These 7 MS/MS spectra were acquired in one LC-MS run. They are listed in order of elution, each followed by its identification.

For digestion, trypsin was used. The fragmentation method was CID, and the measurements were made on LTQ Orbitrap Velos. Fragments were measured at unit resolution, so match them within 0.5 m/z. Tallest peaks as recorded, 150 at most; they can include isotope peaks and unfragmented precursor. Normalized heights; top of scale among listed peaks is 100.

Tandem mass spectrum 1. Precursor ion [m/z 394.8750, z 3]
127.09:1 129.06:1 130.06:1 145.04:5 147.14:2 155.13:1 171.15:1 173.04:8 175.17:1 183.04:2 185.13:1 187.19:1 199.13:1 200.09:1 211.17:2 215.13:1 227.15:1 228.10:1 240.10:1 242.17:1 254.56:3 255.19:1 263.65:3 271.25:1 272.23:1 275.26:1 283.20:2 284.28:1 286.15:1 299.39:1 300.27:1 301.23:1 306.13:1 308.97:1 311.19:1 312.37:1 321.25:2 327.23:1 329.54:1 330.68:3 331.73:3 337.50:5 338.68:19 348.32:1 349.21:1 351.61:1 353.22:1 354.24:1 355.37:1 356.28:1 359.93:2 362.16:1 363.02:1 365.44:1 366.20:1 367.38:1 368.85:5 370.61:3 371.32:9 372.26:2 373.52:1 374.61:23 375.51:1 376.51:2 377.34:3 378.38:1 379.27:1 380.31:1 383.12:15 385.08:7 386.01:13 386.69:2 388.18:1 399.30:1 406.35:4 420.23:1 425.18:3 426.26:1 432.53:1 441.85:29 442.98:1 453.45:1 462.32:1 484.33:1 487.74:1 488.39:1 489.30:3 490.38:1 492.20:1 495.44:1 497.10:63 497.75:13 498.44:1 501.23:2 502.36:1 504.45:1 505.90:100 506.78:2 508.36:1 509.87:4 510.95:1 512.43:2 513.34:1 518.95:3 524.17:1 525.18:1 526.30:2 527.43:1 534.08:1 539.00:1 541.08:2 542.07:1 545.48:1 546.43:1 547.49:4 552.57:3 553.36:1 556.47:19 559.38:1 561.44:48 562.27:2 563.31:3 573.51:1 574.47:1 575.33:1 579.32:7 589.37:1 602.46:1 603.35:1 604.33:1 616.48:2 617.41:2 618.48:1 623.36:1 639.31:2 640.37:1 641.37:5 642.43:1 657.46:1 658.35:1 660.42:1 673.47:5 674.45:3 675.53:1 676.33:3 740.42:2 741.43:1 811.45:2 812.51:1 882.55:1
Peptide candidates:
1. ATQAAVDELHK | 99%
PTMs: none
Intensity explained: 34%
Bond coverage: 8 of 10
Peak labels: a2 (145.04) | b2 (173.04) | y6²⁺ (370.61) | y7²⁺ (406.35) | b5-H2O (425.18) | b5-H2O 13C (426.26) | y8²⁺ (441.85) | y9²⁺ (505.90) | b10²⁺ (518.95) | y4 (526.30) | y4 13C (527.43) | y10²⁺ (556.47) | b7-H2O (639.31) | y5 (641.37) | y5 13C (642.43) | y7 (811.45) | y7 13C (812.51)

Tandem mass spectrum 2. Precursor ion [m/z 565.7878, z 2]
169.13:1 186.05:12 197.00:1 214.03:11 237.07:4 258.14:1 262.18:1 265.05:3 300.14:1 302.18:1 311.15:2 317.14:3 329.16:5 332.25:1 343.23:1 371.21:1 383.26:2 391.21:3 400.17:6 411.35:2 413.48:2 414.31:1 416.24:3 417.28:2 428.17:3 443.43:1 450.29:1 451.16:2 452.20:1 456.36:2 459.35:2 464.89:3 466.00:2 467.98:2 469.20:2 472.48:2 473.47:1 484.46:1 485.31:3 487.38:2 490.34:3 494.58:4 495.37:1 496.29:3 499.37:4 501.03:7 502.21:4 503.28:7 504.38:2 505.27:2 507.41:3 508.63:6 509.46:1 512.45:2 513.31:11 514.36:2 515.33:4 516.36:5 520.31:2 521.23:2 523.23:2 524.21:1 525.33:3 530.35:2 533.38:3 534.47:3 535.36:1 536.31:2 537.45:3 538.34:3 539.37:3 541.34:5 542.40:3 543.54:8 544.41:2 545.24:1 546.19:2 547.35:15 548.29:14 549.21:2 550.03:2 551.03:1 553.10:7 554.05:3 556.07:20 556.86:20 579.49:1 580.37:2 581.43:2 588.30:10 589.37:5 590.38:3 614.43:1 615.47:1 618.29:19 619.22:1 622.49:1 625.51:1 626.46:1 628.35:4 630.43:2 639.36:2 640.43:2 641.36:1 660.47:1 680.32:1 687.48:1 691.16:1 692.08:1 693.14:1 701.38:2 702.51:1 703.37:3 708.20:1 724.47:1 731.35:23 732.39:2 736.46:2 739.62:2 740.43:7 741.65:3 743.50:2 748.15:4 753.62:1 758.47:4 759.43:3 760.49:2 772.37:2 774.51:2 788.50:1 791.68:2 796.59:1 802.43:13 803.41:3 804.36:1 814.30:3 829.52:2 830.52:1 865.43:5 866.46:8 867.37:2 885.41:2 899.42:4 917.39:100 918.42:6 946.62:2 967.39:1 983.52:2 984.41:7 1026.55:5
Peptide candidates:
1. NVDALDGEAVK | 99%
PTMs: none
Intensity explained: 43%
Bond coverage: 7 of 10
Peak labels: a2 (186.05) | b2 (214.03) | y3 (317.14) | b3 (329.16) | b4 (400.17) | b5-NH3 (496.29) | y5 (503.28) | y5 13C (504.38) | b5 (513.31) | b5 13C (514.36) | parent-H2O²⁺ (556.86) | y6 (618.29) | y6 13C (619.22) | b6 (628.35) | y7 (731.35) | y7 13C (732.39) | y8 (802.43) | y8 13C (803.41) | b8 (814.30) | y9-H2O (899.42) | y9 (917.39) | y9 13C (918.42) | b10 (984.41)

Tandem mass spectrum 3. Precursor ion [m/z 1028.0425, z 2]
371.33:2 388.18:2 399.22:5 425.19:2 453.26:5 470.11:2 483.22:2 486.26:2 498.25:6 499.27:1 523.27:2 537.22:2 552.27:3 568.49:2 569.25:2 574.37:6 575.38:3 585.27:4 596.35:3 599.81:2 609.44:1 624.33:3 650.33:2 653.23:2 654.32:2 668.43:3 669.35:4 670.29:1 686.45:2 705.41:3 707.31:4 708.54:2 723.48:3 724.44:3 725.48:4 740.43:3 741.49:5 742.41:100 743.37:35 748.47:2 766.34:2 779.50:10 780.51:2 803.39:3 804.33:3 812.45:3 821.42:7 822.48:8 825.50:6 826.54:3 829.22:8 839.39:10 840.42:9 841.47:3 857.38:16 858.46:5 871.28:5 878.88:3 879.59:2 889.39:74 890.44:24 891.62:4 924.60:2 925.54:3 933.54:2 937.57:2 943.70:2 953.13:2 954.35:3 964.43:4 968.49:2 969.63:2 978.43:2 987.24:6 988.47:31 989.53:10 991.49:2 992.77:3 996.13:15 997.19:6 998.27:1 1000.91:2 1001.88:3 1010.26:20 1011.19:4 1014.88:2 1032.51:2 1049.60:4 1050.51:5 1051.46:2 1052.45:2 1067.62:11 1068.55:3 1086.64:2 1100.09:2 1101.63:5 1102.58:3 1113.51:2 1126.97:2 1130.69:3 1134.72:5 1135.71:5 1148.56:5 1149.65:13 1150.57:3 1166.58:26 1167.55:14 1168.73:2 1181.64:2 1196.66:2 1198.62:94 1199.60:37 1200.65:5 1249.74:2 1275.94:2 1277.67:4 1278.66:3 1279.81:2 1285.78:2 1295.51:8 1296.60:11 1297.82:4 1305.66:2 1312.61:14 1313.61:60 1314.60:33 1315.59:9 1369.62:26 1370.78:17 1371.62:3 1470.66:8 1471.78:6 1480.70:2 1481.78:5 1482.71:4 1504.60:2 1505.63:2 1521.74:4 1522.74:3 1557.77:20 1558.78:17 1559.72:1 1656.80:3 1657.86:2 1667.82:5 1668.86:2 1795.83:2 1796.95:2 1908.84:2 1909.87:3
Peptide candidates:
1. GLEVVSTGNPIVM[Oxidation]PAGEQIK | 99%
PTMs: oxidation on M13
Intensity explained: 69%
Bond coverage: 13 of 19
Peak labels: y3 (388.18) | b4 (399.22) | b5 (498.25) | y5 (574.37) | b6 (585.27) | b7-H2O (668.43) | y7 (742.41) | y15²⁺ (779.50) | b9-H2O (839.39) | b9 (857.38) | b9 13C (858.46) | y8 (889.39) | y8 13C (890.44) | b10 (954.35) | y9 (988.47) | y9 13C (989.53) | b11-H2O (1049.60) | b11-NH3 (1050.51) | b11-NH3 13C (1051.46) | b11 (1067.62) | b11 13C (1068.55) | y10 (1101.63) | y10 13C (1102.58) | b12-H2O (1148.56) | b12-NH3 (1149.65) | b12-NH3 13C (1150.57) | b12 (1166.58) | b12 13C (1167.55) | y11 (1198.62) | y11 13C (1199.60) | b13-NH3 (1296.60) | y12 (1312.61) | b13 (1313.61) | b13 13C (1314.60) | y13 (1369.62) | y13 13C (1370.78) | y14 (1470.66) | y14 13C (1471.78) | b15 (1481.78) | b15 13C (1482.71) | b16-NH3 (1521.74) | b16-NH3 13C (1522.74) | y15 (1557.77) | y15 13C (1558.78) | y16 (1656.80) | y16 13C (1657.86) | b17 (1667.82) | b17 13C (1668.86) | b18 (1795.83) | b18 13C (1796.95)

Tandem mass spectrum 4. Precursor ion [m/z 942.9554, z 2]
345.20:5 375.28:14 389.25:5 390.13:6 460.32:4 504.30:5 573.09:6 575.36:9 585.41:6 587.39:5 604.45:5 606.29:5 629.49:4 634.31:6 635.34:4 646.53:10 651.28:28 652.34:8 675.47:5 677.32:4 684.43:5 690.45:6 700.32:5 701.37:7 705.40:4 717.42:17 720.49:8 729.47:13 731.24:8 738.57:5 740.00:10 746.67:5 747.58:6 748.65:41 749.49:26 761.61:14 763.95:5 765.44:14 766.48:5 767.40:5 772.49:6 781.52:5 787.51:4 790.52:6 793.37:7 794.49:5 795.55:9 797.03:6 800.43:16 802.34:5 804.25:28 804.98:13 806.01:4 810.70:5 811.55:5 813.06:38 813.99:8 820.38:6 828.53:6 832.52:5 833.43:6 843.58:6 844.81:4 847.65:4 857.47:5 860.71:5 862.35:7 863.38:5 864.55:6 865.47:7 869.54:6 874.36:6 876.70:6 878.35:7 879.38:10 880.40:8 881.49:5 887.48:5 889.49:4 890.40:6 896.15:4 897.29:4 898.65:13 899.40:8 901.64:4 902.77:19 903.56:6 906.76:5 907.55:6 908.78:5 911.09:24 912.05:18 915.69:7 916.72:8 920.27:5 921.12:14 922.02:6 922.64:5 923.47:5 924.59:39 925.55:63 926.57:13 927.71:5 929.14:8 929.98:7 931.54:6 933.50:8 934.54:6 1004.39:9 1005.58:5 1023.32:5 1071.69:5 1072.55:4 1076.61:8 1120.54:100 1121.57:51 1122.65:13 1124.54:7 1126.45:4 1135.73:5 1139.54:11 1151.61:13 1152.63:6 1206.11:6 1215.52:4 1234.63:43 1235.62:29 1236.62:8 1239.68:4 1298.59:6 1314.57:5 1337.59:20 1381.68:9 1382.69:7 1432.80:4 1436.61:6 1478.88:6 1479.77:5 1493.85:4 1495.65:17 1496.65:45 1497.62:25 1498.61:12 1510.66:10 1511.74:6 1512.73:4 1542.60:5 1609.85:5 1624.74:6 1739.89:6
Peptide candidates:
1. M[Oxidation]LENFNPVYDATVVEK | 99%
PTMs: oxidation on M1
Intensity explained: 35%
Bond coverage: 12 of 15
Peak labels: y3 (375.28) | b3 (390.13) | b4 (504.30) | y5 (575.36) | b5-NH3 (634.31) | y6 (646.53) | b5 (651.28) | b5 13C (652.34) | y13²⁺ (748.65) | y7 (761.61) | b6 (765.44) | b6 13C (766.48) | y14²⁺ (813.06) | b7 (862.35) | y8 (924.59) | y10 (1120.54) | y10 13C (1121.57) | b9 (1124.54) | y11 (1234.63) | y11 13C (1235.62) | b10 (1239.68) | y12 (1381.68) | y12 13C (1382.69) | y13 (1495.65) | b13 (1510.66) | b13 13C (1511.74) | b14 (1609.85) | y14 (1624.74)

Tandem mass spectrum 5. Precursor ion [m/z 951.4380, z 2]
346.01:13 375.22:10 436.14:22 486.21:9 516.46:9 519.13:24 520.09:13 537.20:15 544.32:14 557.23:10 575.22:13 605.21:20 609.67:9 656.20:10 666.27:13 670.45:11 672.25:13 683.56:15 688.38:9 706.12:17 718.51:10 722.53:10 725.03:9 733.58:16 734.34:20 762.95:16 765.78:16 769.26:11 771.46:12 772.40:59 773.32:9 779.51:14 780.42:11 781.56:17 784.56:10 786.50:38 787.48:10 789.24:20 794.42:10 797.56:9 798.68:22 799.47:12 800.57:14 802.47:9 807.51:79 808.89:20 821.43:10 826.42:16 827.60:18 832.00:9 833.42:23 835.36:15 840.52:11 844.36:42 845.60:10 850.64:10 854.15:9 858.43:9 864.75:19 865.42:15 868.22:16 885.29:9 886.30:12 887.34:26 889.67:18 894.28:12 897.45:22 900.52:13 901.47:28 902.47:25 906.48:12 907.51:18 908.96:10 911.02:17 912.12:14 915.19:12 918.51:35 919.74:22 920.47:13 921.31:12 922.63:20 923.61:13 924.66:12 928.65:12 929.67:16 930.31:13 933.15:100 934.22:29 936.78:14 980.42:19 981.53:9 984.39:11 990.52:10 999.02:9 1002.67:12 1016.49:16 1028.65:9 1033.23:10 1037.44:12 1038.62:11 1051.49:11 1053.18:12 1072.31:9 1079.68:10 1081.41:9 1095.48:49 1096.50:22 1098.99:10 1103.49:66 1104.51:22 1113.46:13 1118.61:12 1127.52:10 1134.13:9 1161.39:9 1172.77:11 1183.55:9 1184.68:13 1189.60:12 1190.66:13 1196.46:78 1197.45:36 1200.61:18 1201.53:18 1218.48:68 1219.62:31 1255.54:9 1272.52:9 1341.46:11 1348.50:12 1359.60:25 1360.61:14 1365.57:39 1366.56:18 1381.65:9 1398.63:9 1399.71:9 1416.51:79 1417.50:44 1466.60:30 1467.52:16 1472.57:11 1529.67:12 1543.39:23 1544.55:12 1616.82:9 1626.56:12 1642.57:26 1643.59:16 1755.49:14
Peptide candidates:
1. [Acetyl]-MDFTFDSDDNKNAVIK | 90%
PTMs: acetylation on the N-terminus
Intensity explained: 26%
Bond coverage: 12 of 15
Peak labels: b3 (436.14) | b4-H2O (519.13) | b4 (537.20) | y5 (544.32) | a5 (656.20) | b5-H2O (666.27) | b13²⁺ (772.40) | y7 (786.50) | y7 13C (787.48) | y14²⁺ (807.51) | b7-H2O (868.22) | b7 (886.30) | y8 (901.47) | y9 (1016.49) | y10 (1103.49) | y10 13C (1104.51) | y11 (1218.48) | y11 13C (1219.62) | b11-NH3 (1341.46) | y12 (1365.57) | y12 13C (1366.56) | y13 (1466.60) | y13 13C (1467.52) | b12 (1472.57) | b14 (1642.57) | b14 13C (1643.59)

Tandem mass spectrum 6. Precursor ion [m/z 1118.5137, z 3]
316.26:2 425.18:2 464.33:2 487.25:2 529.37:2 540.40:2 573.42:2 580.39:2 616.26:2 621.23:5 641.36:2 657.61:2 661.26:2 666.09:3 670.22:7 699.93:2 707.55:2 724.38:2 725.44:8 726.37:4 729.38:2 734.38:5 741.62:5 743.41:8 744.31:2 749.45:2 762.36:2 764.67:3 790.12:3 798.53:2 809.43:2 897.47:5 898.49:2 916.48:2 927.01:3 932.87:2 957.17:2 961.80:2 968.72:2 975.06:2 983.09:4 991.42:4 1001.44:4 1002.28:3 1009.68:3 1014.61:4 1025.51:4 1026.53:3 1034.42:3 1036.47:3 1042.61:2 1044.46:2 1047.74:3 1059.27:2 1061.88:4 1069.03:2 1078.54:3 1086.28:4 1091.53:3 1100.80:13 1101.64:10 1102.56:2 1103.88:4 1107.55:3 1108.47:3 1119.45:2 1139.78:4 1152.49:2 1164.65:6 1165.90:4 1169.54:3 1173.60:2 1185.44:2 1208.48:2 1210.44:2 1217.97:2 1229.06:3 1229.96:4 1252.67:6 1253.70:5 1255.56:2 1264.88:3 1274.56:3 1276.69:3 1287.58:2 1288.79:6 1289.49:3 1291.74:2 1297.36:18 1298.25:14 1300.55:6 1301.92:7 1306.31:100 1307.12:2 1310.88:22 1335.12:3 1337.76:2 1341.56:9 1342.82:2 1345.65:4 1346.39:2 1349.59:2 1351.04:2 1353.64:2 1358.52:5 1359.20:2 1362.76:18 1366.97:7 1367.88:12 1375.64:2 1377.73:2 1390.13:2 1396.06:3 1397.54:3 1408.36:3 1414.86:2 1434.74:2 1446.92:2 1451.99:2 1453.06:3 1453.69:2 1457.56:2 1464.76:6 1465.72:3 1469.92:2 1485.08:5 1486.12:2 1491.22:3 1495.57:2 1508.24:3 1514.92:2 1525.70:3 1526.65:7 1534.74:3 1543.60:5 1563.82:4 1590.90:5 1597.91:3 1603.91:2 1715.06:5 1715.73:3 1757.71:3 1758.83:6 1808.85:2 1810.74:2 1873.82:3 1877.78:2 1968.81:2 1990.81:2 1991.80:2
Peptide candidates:
1. NATVDEIPDAM[Oxidation]IQEDVDTQLNQYLGNM[Oxidation]QR | 99%
PTMs: oxidation on M11 and oxidation on M27
Intensity explained: 34%
Bond coverage: 10 of 28
Peak labels: y5 (621.23) | y6 (734.38) | b7 (743.41) | b7 13C (744.31) | y7 (897.47) | y7 13C (898.49) | y8 (1025.51) | y19²⁺ (1164.65) | y10 (1252.67) | y10 13C (1253.70) | y22-H2O²⁺ (1297.36) | y22²⁺ (1306.31) | b23²⁺ (1310.88) | y23²⁺ (1362.76) | b14 (1543.60) | b16 (1757.71)

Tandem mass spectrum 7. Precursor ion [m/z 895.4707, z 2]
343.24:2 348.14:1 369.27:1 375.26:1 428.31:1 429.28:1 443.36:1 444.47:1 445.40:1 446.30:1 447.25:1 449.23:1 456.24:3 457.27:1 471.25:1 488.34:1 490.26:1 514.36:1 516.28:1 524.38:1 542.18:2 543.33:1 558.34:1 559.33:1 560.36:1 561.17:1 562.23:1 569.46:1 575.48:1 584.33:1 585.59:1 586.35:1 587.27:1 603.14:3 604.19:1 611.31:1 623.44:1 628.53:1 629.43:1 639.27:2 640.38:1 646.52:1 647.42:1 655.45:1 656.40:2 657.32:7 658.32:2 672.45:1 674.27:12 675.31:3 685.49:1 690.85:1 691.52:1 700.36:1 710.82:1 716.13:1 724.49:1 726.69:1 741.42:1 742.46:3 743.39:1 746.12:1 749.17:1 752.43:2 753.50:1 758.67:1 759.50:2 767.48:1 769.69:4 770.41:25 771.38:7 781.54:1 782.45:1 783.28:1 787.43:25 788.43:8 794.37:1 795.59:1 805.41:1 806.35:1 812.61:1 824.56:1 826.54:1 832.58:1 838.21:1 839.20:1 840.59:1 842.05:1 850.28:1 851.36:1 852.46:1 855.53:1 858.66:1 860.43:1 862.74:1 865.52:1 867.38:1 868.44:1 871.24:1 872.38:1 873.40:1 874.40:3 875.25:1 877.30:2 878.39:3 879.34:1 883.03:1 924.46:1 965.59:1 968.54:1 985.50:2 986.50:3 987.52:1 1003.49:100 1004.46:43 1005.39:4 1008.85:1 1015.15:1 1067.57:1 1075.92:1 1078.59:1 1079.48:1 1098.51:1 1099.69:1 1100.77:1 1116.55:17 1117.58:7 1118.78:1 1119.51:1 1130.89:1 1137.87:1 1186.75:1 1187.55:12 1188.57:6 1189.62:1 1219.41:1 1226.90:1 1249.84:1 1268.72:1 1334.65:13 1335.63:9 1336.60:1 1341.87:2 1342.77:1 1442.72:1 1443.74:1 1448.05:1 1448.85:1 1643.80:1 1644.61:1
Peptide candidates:
1. DLNIFAIPTNELTSNK | 99%
PTMs: none
Intensity explained: 75%
Bond coverage: 5 of 15
Peak labels: b3 (343.24) | b4 (456.24) | b4 13C (457.27) | b5 (603.14) | b5 13C (604.19) | b6-H2O (656.40) | b6-NH3 (657.32) | b6-NH3 13C (658.32) | b6 (674.27) | b6 13C (675.31) | a7 (759.50) | b7-NH3 (770.41) | b7-NH3 13C (771.38) | b7 (787.43) | y9-NH3 (986.50) | y9-NH3 13C (987.52) | y9 (1003.49) | y9 13C (1004.46) | y10 (1116.55) | y10 13C (1117.58) | y11 (1187.55) | y11 13C (1188.57) | y12 (1334.65) | y12 13C (1335.63)